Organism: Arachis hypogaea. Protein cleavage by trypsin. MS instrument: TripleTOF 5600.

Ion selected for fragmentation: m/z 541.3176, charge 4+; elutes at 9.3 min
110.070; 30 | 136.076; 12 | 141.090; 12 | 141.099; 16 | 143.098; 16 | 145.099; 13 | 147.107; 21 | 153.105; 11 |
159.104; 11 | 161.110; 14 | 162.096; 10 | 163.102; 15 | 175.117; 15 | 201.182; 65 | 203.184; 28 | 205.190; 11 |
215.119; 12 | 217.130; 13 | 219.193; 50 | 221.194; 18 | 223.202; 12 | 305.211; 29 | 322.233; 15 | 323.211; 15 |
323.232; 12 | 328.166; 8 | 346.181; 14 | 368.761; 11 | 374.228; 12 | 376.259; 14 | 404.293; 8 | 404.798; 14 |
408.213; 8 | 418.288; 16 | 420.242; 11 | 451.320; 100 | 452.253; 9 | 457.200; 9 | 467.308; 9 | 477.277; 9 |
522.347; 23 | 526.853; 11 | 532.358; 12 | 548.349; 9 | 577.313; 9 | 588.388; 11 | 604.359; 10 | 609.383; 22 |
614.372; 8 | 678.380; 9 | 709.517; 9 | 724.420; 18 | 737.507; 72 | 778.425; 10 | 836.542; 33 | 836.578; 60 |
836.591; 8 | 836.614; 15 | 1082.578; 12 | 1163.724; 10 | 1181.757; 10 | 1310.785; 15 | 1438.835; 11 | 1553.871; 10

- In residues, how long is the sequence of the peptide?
  11 residues.

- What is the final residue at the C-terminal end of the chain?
  That is lysine (K).

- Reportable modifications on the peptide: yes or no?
  Yes. Modification(s): an iTRAQ 8-plex tag on the N-terminus, an iTRAQ 8-plex tag on K1 and an iTRAQ 8-plex tag on K11.

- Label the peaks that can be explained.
  451.320 (y1 +K[iTRAQ8plex]), 522.347 (y2 +A), 609.383 (y3 +S), 724.420 (y4 +D), 1082.578 (y7 +TEQ), 737.507 (b1 +[iTRAQ8plex]-K[iTRAQ8plex]), 836.578 (b2 +V), 1181.757 (b5 +PFT), 1310.785 (b6 +E), 1438.835 (b7 +Q), 1553.871 (b8 +D), 1163.724 (b5-18), 709.517 (a1), 305.211 (cleaved tag)

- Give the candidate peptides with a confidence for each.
  [iTRAQ8plex]-K[iTRAQ8plex]VPFTEQDSAK[iTRAQ8plex] (prob. 0.99)

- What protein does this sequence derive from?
  Uncharacterized protein (Ahy_A08g038558, A0A445BTR1), residues 7 to 17; it is shared, with other genes numbering 2.

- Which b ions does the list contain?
  b1, b2, b5, b6, b7 and b8.

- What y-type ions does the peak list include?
  y1, y2, y3, y4 and y7.

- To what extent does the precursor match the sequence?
  theoretical_mz=541.3201; error=-4.5 ppm.